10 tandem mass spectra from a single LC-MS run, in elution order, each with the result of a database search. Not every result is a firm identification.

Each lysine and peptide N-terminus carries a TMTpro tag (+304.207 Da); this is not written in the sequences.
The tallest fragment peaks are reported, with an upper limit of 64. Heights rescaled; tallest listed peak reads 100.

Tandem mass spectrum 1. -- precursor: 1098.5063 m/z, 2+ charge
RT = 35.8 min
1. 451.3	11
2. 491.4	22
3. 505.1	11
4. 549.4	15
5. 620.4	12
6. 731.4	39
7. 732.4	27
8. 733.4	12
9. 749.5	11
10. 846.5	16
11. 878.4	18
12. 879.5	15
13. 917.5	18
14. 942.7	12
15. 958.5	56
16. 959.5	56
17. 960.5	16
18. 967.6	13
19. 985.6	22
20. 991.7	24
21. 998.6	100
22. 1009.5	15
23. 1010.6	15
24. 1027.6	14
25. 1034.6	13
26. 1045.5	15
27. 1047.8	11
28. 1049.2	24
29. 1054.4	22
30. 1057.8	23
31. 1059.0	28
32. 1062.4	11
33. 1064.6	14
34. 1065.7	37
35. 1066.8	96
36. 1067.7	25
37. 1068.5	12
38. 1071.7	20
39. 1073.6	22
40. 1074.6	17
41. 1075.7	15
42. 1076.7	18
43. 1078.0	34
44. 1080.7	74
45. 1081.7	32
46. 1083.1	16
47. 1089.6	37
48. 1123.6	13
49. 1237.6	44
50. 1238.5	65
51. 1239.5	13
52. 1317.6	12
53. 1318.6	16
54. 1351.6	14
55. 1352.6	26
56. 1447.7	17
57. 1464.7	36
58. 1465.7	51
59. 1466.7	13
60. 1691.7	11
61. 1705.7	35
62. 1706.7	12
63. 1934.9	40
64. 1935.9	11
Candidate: ADEEEMLDN[Deamidated]LPEAGDSR (confidence 0.45)
Observed mass: 2194.998 Da
Identified fragments: b2 at 491.4; y5 at 505.1; b3 at 620.4; y7 at 731.4; b4 at 749.5; b5 at 878.4; y9 at 959.5; y9 M+1 at 960.5; b6 at 1009.5; precursor-H2O(2+) at 1089.6; b8 at 1237.6; y12 at 1318.6; b9 at 1352.6; y13 at 1447.7; b10 at 1465.7; b10 M+1 at 1466.7; b12 at 1691.7; y15 at 1705.7; y15 M+1 at 1706.7; b15 at 1934.9; b15 M+1 at 1935.9

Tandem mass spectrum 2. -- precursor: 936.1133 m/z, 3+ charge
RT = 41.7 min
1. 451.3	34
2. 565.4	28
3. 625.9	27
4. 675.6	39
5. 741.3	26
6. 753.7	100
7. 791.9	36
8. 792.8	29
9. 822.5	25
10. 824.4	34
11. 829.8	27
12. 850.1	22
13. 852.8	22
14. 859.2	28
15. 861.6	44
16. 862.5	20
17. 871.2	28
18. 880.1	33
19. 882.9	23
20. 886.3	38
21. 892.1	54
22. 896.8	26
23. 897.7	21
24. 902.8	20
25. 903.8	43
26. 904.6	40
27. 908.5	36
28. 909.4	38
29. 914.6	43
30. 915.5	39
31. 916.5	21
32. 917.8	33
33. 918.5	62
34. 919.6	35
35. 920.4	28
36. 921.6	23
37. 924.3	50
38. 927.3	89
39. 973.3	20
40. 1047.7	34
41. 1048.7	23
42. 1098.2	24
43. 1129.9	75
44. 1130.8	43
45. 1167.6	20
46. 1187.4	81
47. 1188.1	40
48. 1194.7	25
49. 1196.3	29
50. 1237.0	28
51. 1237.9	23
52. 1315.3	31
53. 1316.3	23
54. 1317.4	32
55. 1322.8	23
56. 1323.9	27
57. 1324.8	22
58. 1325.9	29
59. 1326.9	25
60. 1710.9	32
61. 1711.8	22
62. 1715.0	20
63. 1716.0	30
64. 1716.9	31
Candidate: DNLTLWTSDM[Oxidation]Q[Deamidated]GDGEEQNK (confidence 0.25) / DN[Deamidated]LTLWTSDM[Oxidation]QGDGEEQNK (confidence 0.10)
Positional isomers that this scan does not fully resolve.
Observed mass: 2805.318 Da
Identified fragments (first sequence): y1 at 451.3; y2 at 565.4; y3-H2O or b9(2+) at 675.6; y4 at 822.5; y12(2+) at 829.8; b5 at 861.6; b5 M+1 at 862.5; y14(2+) at 973.3; b6 at 1047.7; b6 M+1 at 1048.7

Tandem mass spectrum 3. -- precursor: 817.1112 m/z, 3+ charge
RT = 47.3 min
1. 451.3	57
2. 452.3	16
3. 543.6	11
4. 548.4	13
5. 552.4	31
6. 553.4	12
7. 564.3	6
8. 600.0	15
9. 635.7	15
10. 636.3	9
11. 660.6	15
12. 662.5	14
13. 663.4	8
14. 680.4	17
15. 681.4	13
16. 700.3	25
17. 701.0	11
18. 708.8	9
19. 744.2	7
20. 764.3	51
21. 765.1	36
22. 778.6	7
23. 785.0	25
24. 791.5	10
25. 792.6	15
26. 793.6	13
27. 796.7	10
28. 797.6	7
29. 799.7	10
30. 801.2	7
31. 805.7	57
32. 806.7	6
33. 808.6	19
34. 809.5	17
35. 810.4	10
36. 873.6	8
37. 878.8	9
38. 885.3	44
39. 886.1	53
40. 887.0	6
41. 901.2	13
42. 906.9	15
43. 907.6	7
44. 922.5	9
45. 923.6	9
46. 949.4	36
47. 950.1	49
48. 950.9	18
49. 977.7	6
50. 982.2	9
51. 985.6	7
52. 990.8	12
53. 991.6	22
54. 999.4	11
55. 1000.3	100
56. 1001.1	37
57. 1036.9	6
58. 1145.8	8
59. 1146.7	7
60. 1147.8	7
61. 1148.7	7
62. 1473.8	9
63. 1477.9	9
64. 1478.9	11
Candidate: HSQ[Deamidated]AVEELAEQLEQTK (confidence 0.50) / HSQAVEELAEQLEQTK as its M+1 isotope (confidence 0.35) / HSQAVEELAEQ[Deamidated]LEQTK (confidence 0.10)
Observed mass: 2448.312 Da
Identified fragments (first sequence): y1 at 451.3; y1 M+1 at 452.3; y2 at 552.4; y2 M+1 at 553.4; b9(2+) at 636.3; y3-H2O at 662.5; y3 at 680.4; b10(2+) at 700.3; b11(2+) at 764.3; y4-H2O at 791.5; y4-NH3 at 792.6; b13(2+) at 885.3; y5 at 922.5; b14(2+) at 949.4; b15(2+) at 1000.3

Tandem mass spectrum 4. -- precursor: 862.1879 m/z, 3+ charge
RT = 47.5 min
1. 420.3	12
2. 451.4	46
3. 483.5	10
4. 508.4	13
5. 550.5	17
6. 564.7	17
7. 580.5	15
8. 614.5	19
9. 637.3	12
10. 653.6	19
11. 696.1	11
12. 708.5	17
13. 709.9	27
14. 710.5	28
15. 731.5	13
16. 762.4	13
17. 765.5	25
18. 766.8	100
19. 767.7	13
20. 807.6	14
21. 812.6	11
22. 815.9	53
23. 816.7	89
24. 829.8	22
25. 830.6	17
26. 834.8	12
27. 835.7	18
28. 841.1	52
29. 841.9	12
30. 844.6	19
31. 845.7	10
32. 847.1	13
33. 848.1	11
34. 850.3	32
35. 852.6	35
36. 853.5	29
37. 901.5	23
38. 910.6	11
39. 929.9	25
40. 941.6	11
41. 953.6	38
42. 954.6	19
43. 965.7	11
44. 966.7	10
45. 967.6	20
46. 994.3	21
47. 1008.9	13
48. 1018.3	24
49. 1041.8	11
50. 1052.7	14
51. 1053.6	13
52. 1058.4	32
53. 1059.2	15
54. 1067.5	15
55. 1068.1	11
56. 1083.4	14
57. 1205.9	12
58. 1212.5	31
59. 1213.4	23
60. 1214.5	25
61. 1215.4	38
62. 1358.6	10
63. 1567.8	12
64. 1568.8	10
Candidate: DLKPEN[Deamidated]ILVTSGGTVK (confidence 0.85)
Elemental formula: C97[13C]21H201N21[15N]6O35 | Bond coverage: 12 of 15 | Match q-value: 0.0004 | Observed mass: 2583.542 Da
Identified fragments: b1 at 420.3; y1 at 451.4; b3(2+) at 483.5; y2 at 550.5; y4 at 708.5; b7(2+) at 710.5; y12(2+) at 762.4; y5 at 765.5; b8(2+) at 766.8; b9-H2O(2+) at 807.6; b9(2+) at 816.7; y6 at 852.6; b11(2+) at 910.6; y7 at 953.6; y7 M+1 at 954.6; b3 at 965.7; b13(2+) at 967.6; y8 at 1052.7; y15(2+) at 1083.4

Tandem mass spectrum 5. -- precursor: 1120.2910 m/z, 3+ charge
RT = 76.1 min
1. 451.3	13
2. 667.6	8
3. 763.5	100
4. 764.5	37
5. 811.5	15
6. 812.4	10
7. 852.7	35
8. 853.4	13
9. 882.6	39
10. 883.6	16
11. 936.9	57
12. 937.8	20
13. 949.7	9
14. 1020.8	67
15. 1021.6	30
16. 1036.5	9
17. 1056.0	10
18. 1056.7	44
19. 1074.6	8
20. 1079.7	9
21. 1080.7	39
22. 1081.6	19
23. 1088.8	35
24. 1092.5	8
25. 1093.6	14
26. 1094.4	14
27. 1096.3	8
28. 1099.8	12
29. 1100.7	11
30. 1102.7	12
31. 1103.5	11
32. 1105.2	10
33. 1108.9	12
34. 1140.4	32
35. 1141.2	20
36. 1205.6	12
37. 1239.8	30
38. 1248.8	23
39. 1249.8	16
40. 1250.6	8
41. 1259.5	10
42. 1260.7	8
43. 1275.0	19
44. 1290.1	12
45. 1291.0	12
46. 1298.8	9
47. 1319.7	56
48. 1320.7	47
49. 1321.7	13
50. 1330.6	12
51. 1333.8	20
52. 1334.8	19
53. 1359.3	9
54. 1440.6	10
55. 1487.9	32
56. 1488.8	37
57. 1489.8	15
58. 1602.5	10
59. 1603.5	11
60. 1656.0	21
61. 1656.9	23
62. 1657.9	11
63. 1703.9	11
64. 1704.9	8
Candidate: VAPAPAAPTPAAPAPAPSWPLSSSVPSQK (confidence 0.90)
Elemental formula: C142[13C]14H246N34[15N]4O43 | Bond coverage: 12 of 28 | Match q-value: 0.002 | Observed mass: 3357.851 Da | Cleavage: one end was not made by the enzyme
Identified fragments: y1 at 451.3; y10(2+) at 667.6; y4 at 763.5; y4 M+1 at 764.5; b6 at 811.5; y13(2+) at 852.7; b7 at 882.6; b7 M+1 at 883.6; y15(2+) at 936.9; y6 at 949.7; y17(2+) at 1020.8; y7 at 1036.5; y18(2+) at 1056.0; b9 at 1080.7; b9 M+1 at 1081.6; y20(2+) at 1140.4; b23(2+) at 1205.6; b11 at 1248.8; b11 M+1 at 1249.8; y23(2+) at 1275.0; b25(2+) at 1298.8; b12 at 1319.7; b12 M+1 at 1320.7; y10 at 1333.8; y10 M+1 at 1334.8; b14 at 1487.9; b16 at 1656.0; b16 M+1 at 1656.9; y13 at 1703.9; y13 M+1 at 1704.9

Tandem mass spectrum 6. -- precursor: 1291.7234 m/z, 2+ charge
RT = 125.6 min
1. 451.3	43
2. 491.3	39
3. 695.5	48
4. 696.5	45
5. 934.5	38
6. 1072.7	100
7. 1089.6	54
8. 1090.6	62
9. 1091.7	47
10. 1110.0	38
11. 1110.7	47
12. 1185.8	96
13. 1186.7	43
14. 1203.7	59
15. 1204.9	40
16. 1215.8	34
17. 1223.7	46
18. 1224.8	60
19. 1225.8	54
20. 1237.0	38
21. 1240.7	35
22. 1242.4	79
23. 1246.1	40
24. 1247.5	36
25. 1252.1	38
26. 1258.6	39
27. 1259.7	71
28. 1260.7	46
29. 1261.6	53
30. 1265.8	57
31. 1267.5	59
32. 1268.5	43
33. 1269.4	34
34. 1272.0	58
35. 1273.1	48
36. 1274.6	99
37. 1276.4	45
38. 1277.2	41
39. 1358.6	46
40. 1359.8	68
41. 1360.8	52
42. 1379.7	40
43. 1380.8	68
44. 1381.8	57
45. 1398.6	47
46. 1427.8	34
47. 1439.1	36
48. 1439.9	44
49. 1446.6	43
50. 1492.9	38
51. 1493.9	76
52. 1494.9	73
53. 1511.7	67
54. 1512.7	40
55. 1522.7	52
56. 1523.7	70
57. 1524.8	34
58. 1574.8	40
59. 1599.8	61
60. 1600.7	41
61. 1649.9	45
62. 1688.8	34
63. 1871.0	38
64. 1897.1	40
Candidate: GEPVSAEDLGVSGALTVLMK as its M+1 isotope (confidence 0.85)
Elemental formula: C101[13C]14H195N23[15N]4O36S | Bond coverage: 8 of 19 | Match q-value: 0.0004 | Observed mass: 2581.432 Da (M+1 peak)
Identified fragments: y1 at 451.3; b2 at 491.3; y3 at 695.5; b8 at 1089.6; y19(2+) at 1110.7; y9 at 1223.7; b10 at 1259.7; b10 M+1 at 1260.7; b11 at 1358.6; y11 at 1379.7; y12 at 1492.9

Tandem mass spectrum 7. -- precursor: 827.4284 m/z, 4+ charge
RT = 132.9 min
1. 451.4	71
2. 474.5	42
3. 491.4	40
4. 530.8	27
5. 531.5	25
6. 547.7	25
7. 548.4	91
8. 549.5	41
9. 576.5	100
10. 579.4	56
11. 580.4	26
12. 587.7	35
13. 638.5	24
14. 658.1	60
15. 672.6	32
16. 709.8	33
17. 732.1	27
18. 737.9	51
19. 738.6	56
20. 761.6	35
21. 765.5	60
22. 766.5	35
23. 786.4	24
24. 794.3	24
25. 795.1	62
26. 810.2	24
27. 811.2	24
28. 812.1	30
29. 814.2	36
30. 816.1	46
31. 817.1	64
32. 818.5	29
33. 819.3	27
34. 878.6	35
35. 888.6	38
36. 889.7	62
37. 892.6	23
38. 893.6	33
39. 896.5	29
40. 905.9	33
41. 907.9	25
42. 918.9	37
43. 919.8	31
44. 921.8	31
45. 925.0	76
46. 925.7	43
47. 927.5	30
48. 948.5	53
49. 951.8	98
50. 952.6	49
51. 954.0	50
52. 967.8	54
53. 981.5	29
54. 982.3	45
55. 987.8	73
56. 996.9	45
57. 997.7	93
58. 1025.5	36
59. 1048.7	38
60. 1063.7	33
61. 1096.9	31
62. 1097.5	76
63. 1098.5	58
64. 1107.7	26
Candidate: EIAEAYLGYPVTNAVITVPAYFNDSQR as its M+1 isotope (confidence 0.45) / EIAEAYLGYPVTN[Deamidated]AVITVPAYFNDSQR (confidence 0.05)
Deamidation and a 13C precursor both add about 1 Da.
Observed mass: 3305.684 Da (M+1 peak)
Identified fragments (first sequence): b5 at 818.5; b6 at 981.5; y18(2+) at 996.9; y9 at 1097.5; y9 M+1 at 1098.5

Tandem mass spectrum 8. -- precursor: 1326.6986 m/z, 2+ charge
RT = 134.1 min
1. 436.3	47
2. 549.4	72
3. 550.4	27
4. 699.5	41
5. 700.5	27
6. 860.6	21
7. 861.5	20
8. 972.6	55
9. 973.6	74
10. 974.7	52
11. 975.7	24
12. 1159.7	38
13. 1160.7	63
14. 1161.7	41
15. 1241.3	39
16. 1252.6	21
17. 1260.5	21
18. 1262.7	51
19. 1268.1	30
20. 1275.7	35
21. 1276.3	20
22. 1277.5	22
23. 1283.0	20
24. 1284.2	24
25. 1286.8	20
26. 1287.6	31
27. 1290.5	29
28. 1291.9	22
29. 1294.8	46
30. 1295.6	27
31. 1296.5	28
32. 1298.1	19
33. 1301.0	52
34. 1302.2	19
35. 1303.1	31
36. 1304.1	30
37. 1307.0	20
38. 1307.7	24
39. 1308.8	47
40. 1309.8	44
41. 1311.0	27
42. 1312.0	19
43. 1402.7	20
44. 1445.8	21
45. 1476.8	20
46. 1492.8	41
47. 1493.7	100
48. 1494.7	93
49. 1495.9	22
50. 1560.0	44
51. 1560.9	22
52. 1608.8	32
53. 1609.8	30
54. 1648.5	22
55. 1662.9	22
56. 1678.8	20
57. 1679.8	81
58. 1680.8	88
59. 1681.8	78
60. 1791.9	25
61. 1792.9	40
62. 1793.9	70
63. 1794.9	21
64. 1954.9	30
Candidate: MLPTIIADN[Deamidated]AGYDSADLVAQLR (confidence 0.70)
Observed mass: 2651.383 Da
Identified fragments: b1 at 436.3; b2 at 549.4; b2 M+1 at 550.4; y6 at 699.5; b5 at 860.6; y9 at 972.6; b6 at 973.6; b6 M+1 at 974.7; b8 at 1159.7; y12 at 1307.7; b11 at 1402.7; y14 at 1493.7; y14 M+1 at 1494.7; y15 at 1608.8; y15 M+1 at 1609.8; b13-H2O at 1662.9; y16 at 1679.8; y17 at 1792.9

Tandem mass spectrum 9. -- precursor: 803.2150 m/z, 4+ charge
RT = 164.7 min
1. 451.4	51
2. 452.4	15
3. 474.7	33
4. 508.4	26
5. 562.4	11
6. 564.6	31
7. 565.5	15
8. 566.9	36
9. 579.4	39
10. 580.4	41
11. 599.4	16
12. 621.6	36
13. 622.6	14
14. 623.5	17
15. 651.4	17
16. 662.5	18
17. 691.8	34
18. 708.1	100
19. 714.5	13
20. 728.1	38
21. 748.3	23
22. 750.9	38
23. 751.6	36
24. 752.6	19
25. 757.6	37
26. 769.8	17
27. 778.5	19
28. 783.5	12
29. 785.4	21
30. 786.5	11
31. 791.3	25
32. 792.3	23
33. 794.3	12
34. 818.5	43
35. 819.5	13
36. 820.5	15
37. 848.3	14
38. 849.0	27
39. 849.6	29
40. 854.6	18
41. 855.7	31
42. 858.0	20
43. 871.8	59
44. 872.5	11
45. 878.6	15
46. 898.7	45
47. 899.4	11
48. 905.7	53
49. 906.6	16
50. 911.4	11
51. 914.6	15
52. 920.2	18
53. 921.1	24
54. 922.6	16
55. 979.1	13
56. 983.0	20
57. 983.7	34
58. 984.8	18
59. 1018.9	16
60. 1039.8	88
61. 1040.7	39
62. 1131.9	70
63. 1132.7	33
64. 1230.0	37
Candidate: WLPAGDALLQMITIHLPSPVTAQ[Deamidated]K (confidence 0.90)
Elemental formula: C136[13C]14H243N31[15N]4O39S | Bond coverage: 11 of 23 | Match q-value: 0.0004 | Observed mass: 3208.831 Da
Identified fragments: y1 at 451.4; y1 M+1 at 452.4; y2-H2O at 562.4; y8(2+) at 566.9; y2 at 580.4; y9(2+) at 623.5; y3 at 651.4; y13(2+) at 855.7; b13(2+) at 858.0; b14-H2O(2+) at 905.7; b14(2+) at 914.6; y14(2+) at 921.1; b15(2+) at 983.0; b16(2+) at 1039.8; b18(2+) at 1131.9; b20(2+) at 1230.0

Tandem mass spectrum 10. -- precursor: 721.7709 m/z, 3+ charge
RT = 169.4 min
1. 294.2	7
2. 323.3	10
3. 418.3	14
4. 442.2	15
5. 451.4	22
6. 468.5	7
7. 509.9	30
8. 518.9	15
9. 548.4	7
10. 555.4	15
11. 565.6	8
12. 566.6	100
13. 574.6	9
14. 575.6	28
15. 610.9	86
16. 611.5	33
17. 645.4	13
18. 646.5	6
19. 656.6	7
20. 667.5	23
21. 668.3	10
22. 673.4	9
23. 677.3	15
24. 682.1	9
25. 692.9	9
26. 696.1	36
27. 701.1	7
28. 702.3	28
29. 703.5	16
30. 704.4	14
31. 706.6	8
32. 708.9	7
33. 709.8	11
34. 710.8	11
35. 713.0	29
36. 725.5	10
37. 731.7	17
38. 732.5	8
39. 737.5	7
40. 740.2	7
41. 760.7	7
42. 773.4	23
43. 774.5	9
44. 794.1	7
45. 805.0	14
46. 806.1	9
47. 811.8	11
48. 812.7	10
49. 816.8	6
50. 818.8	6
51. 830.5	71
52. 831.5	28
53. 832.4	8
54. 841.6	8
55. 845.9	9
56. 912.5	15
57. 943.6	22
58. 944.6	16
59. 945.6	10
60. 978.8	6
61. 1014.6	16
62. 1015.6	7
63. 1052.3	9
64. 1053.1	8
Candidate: LPPLPLTLALGAFLNH[Oxidation]R (confidence 0.70)
Observed mass: 2162.291 Da
Identified fragments: b1 at 418.3; y3 at 442.2; y4 at 555.4; b8-H2O(2+) at 566.6; b8(2+) at 575.6; b9(2+) at 610.9; b10(2+) at 667.5; b11(2+) at 696.1; y5 at 702.3; y5 M+1 at 703.5; b4 at 725.5; b12(2+) at 731.7; y6 at 773.4; y6 M+1 at 774.5; b13(2+) at 805.0; y7 at 830.5; y7 M+1 at 831.5; y8 at 943.6; y8 M+1 at 944.6; y9 at 1014.6; y9 M+1 at 1015.6

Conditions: The material is from Homo sapiens. HEK293T cells were subjected to Torin1 treatment or withdrawal of single amino acids, and newly synthesized proteins were labelled with azidohomoalanine, enriched on streptavidin and quantified by TMTpro 16plex. Conditions of this sample: strain: HEK293T; material: cultured cells; extract: AHA-labelled newly synthesized proteins, streptavidin enrichment. Cleaved with trypsin. Recorded with CID fragmentation (instrument: Orbitrap Fusion Lumos). Fragment masses are of low resolution, good to about 0.5 m/z.